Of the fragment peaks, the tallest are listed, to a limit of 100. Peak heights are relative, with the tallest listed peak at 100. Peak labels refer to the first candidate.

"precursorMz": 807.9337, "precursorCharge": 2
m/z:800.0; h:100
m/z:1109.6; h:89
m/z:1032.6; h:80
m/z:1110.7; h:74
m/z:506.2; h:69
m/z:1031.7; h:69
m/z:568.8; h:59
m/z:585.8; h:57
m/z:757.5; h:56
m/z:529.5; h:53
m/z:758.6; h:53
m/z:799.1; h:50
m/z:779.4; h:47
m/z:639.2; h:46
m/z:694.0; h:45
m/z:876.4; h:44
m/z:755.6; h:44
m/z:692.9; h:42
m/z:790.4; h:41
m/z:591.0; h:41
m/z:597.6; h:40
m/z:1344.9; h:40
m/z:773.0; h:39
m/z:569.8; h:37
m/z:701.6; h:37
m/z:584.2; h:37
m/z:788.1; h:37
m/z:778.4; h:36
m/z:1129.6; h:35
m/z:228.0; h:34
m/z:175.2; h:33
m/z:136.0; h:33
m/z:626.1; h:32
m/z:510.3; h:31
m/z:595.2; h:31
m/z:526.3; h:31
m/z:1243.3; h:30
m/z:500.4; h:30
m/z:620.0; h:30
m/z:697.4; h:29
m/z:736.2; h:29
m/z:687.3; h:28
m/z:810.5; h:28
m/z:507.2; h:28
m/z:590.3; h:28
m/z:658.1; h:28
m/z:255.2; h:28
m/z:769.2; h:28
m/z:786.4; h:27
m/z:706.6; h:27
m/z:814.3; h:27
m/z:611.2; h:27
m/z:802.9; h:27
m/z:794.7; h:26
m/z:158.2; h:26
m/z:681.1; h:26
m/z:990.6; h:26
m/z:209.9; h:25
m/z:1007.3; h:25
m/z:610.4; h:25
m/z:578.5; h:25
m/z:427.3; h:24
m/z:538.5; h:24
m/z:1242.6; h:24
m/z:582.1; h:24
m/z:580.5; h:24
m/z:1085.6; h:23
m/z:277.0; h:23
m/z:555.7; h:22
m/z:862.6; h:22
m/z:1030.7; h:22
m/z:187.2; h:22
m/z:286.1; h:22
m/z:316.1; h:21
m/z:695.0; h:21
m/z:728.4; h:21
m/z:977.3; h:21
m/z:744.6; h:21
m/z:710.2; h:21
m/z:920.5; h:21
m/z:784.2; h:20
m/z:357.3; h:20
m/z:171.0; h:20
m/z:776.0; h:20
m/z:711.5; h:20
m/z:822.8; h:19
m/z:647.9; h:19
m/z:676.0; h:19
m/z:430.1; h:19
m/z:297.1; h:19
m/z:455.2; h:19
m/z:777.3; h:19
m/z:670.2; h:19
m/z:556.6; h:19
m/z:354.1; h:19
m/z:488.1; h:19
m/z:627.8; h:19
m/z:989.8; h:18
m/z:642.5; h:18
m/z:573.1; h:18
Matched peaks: b11 = 1109.6, b11 isotope = 1110.7, y4 = 506.2, y9 = 1031.7, precursor-H2O(2+) = 799.1, b6 = 584.2, y1 = 175.2, imm(Y) = 136.0, b8 = 810.5, y4 isotope = 507.2, y2-NH3 = 255.2, y1-NH3 = 158.2, b3 = 286.1, b4 = 357.3
Call: ALTAARPELGEYAPR (99%)
Formula: C71H115N21O22; Calculated mass: 1613.8526 Da; Precursor mass error: +0.2 ppm; Intensity explained: 19%; Cleavages seen: 6 of 14

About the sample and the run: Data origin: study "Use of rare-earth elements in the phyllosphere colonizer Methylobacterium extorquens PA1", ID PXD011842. The sample was taken from Methylorubrum extorquens PA1. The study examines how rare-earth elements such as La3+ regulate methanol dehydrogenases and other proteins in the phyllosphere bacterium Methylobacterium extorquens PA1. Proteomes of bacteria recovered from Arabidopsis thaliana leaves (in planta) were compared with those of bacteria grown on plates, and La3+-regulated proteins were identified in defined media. Sample details: strain: PA1; material: bacterial cells; setting: in planta (Arabidopsis thaliana phyllosphere). The protein sample was treated with trypsin for digestion. The mass spectrometer used was Orbitrap Fusion, with HCD as the fragmentation method. Fragment m/z values are accurate only to about 0.5.